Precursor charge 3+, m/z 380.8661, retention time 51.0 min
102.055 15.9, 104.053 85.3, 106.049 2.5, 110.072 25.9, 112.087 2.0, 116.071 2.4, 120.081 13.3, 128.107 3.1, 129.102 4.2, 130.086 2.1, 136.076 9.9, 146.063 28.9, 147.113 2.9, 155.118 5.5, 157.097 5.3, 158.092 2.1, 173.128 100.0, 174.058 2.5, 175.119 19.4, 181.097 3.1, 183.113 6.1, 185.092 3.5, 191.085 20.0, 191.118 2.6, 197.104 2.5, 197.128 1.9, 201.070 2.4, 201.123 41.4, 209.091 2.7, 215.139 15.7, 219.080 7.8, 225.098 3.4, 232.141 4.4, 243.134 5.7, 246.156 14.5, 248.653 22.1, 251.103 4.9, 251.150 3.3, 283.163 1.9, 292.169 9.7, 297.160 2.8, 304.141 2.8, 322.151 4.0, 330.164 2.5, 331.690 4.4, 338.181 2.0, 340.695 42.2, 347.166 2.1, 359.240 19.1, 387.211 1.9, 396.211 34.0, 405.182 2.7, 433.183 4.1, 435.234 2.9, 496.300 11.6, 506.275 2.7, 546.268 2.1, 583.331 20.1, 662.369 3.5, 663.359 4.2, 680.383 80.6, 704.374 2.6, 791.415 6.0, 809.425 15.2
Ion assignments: immonium E = 102.055, immonium M = 104.053, immonium H = 110.072, immonium R-NH3 = 112.087, internal-PS-CO = 157.097, y(1)-NH3 = 158.092, internal-SL-CO = 173.128, y(1) = 175.119, internal-SL-H2O = 183.113, internal-PS = 185.092, a(2) = 191.085, internal-SH-CO = 197.104, b(2)-H2O = 201.070, internal-SL = 201.123, internal-LE-CO = 215.139, b(2) = 219.080, internal-SH = 225.098, internal-LE = 243.134, y(2) = 246.156, y(4)++ = 248.653, internal-HL = 251.150, y(5)-H2O++ = 283.163, y(5)++ = 292.169, internal-PSH-H2O = 304.141, internal-PSH = 322.151, internal-SLE = 330.164, y(6)-H2O++ = 331.690, internal-SHL = 338.181, y(6)++ = 340.695, y(3) = 359.240, y(7)-H2O++ = 396.211, internal-PSHL = 435.234, y(4) = 496.300, internal-PSHLA = 506.275, y(5) = 583.331, y(6)-H2O = 662.369, y(6)-NH3 = 663.359, y(6) = 680.383, y(7)-H2O = 791.415, y(7) = 809.425
Shortlist:
1) MSLEPSHLAR, probability 99%
PTMs: none
Elemental formula: C48H81N15O15S
Calculated mass: 1139.5757 Da
Mass error: +0.6 ppm
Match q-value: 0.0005
Residues whose order the peaks leave open: M1-S2

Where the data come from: For digestion, trypsin was used. Fragmentation: HCD; instrument: Q Exactive HF.